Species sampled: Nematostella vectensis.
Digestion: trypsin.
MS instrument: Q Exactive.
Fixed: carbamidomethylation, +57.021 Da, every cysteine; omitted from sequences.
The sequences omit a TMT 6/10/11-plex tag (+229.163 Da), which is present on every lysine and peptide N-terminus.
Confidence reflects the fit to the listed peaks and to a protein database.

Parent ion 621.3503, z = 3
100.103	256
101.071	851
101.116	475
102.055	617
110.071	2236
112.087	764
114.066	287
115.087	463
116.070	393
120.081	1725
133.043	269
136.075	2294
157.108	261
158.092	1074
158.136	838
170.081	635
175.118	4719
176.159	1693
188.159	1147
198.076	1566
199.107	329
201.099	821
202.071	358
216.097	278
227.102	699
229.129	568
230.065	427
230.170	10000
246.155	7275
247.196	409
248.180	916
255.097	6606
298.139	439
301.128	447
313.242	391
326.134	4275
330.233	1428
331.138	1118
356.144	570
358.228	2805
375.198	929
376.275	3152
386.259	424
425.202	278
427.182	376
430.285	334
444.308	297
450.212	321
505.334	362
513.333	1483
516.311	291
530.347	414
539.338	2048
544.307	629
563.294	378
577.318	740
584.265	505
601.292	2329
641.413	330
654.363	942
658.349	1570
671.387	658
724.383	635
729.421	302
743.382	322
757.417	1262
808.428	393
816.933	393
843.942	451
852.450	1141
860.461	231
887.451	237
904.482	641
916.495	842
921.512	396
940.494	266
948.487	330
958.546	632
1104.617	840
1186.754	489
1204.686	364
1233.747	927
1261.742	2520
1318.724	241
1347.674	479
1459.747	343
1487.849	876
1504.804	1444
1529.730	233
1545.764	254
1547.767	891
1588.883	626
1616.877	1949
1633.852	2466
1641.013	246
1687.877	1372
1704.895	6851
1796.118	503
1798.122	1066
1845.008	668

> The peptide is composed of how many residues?
Number of residues: 11.

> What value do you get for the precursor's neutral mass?
Multiplying (m/z − 1.00728) by 3 gives a neutral mass of 1861.029 Da.

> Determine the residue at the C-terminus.
Arginine (R).

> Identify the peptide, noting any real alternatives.
QWNVFKPEEAR
Conf.: firm, 99%

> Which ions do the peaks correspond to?
whole tag 230.170, y2 246.155, y1 175.118, b1 358.228, b6 1261.742, y5 601.292, b9 1616.877, immonium F 120.081, b3 658.349, y10 1504.804, a1 330.233, b4 757.417, y1-NH3 158.092, y3 375.198, a6 1233.747, b8 1487.849, immonium Q 101.071, immonium R-NH3 112.087, b7-NH3^2 671.387, b5 904.482, y6 958.546, b2 544.307, a9 1588.883, immonium E 102.055, int PEE 356.144, y2-NH3 229.129, y5-NH3 584.265, int PEEA 427.182, y8 1204.686, a4 729.421, a2 516.311, y1-H2O 157.108, y9 1318.724, b5-NH3 887.451